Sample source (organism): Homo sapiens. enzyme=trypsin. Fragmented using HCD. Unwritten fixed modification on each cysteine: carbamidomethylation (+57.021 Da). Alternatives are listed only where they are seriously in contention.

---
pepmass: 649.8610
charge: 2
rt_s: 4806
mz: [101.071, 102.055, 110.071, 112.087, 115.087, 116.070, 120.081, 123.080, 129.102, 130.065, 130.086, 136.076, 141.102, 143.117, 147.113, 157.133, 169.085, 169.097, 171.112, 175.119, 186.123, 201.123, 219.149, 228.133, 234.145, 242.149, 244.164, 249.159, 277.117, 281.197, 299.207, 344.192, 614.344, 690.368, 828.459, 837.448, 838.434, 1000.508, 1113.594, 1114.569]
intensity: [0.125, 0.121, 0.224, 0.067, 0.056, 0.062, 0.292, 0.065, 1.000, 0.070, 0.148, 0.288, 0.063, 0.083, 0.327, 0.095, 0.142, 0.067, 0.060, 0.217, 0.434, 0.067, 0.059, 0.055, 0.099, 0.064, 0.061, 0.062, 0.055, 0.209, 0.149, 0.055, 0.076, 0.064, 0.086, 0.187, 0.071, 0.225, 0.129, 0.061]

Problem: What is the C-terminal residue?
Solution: Lysine, symbol K.

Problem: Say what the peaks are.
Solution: {"y1": 147.11, "y2": 234.15, "y7": 837.45, "y8": 1000.51, "y9": 1113.59, "b2": 186.12, "b3": 299.21, "y1-H2O": 129.10, "y1-NH3": 130.09, "y3-H2O": 344.19, "b2-NH3": 169.10, "b3-H2O": 281.20, "int. NL": 228.13, "int. LQ": 242.15, "imm(Q)": 101.07, "imm(F)": 120.08, "imm(Y)": 136.08}

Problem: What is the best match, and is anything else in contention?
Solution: GKLYFTNLQSK
Probability correct: 0.99
Alternative assignments: nothing close

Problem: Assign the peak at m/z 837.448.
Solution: m/z 837.448 represents y7, namely the last 7 residues (FTNLQSK), charge 1+.

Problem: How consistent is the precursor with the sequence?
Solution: Theoretical m/z 649.8588; mass error +3.4 ppm.

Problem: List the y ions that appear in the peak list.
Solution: y1, y2, y7, y8 and y9.